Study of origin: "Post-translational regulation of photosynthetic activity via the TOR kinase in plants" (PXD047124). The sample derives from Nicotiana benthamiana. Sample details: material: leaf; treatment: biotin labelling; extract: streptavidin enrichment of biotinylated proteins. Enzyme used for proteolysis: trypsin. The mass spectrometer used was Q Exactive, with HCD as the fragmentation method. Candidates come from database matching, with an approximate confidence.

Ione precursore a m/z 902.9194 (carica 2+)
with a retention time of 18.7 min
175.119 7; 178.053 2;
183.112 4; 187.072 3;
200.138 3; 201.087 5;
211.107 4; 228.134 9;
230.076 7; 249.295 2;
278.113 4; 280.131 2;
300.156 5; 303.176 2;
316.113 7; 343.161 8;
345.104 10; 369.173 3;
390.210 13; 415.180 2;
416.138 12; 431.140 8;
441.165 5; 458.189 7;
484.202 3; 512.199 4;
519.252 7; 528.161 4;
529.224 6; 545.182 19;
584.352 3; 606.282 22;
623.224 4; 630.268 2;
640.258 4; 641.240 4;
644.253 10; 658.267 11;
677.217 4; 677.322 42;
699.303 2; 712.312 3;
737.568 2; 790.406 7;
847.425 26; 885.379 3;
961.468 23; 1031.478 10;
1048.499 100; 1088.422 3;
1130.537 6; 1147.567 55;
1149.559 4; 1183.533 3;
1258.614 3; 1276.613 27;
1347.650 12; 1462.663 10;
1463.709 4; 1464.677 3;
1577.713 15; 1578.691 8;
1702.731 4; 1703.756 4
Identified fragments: none
Possible sequences: unassigned